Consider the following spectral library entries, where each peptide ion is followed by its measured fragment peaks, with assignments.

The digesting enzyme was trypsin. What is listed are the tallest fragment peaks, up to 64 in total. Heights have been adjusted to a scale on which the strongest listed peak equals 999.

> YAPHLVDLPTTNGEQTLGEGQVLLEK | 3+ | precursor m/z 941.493
129.100	269	?
136.075	81	Y immonium
147.109	136	?
174.160	230	?
187.112	93	?
201.126	83	?
212.104	65	?
235.120	87	int PH
258.139	95	?
276.154	123	y2
389.237	191	y3
502.319	202	y4
562.299	100	int PHLVD
582.309	101	b5
601.374	101	?
675.383	128	int PHLVDL
681.372	171	b6
697.360	63	?
711.329	63	?
728.326	86	?
739.355	62	?
746.397	96	?
757.360	159	?
761.342	63	?
767.362	70	?
775.370	216	?
786.484	265	?
789.335	135	?
793.374	171	?
796.398	249	b7
803.367	320	?
811.367	96	?
813.367	109	?
821.375	312	?
831.366	204	?
839.391	105	?
849.374	254	?
860.424	159	b16-H2O++
862.453	284	?
867.380	140	?
870.450	88	?
877.370	128	?
881.486	100	a8
895.392	107	?
909.483	711	b8
915.515	175	y8
923.444	107	?
972.535	999	y9
977.502	81	?
1085.621	349	y10
1089.570	81	b10-H2O
1107.574	105	b10
1186.668	353	y11
1190.606	111	b11-H2O
1208.620	79	b11
1297.700	97	y12-NH3
1314.724	114	y12
1322.665	73	b12
1379.690	93	b13
1485.686	89	?
1508.739	119	b14
1555.758	72	?
1702.820	80	?
1809.858	67	?
Est. probability: 0.99

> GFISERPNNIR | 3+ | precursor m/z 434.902
102.084	425	?
112.067	63	?
116.070	32	?
120.081	775	F immonium
123.117	104	?
129.100	394	?
136.076	282	?
141.088	38	?
143.118	63	?
145.090	87	?
147.110	145	?
152.057	41	?
159.086	33	?
171.097	50	?
173.120	108	?
175.112	148	?
177.102	586	a2
183.141	58	?
193.121	36	?
199.142	30	?
202.108	415	?
205.097	96	b2
219.135	188	?
223.119	55	?
244.139	64	?
249.098	28	?
251.098	60	?
253.137	39	?
255.157	66	?
258.145	33	?
259.159	123	?
284.185	71	?
291.167	38	?
309.134	39	?
352.177	59	?
380.169	151	?
395.252	35	?
395.739	45	?
398.179	92	?
402.213	38	?
406.195	112	?
413.223	38	?
469.246	72	?
485.283	55	?
539.254	37	?
541.299	51	y9-NH3++
557.269	101	?
576.301	70	?
585.374	306	?
613.339	92	y5
663.332	215	?
668.447	212	?
685.391	298	?
714.380	27	?
720.336	113	?
754.429	64	?
755.396	71	?
769.452	78	y6
831.422	77	?
868.553	999	?
898.490	60	y7
967.487	37	?
985.520	571	y8
1098.609	584	y9
Est. probability: 0.90

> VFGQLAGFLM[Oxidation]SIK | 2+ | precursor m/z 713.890
103.128	66	?
110.071	125	?
120.080	911	F immonium
127.086	150	?
129.102	251	y1-H2O
136.076	366	?
147.102	193	?
155.082	52	?
159.092	77	?
169.088	172	?
174.158	162	?
186.100	425	?
197.129	57	?
201.123	77	?
201.135	167	?
205.097	55	?
219.147	757	a2
230.114	75	?
242.150	61	int LAG
247.139	417	b2
254.150	69	?
292.131	53	?
299.170	102	int GQL
304.166	90	b3
321.192	128	?
328.154	68	?
333.155	260	int FGQ
343.183	91	?
347.229	103	y3
400.183	79	?
432.226	81	b4
446.236	77	?
458.249	144	?
472.260	78	?
494.266	139	y4
534.243	60	?
543.350	86	y5-CH4SO
545.299	58	b5
553.309	54	y10-H2O++
557.284	76	?
563.213	86	?
575.297	152	?
593.318	210	?
603.296	208	?
607.351	86	y5
615.272	67	?
621.306	330	?
625.367	87	?
631.296	106	?
639.317	237	?
643.379	999	?
649.300	252	?
667.311	288	?
678.305	98	?
696.328	163	?
747.443	301	y7-CH4SO
754.412	118	y6
811.440	567	y7
818.479	510	y8-CH4SO
882.474	775	y8
931.552	301	?
995.559	443	y9
1116.642	292	y11-CH4SO
1180.637	423	y11
Est. probability: 0.99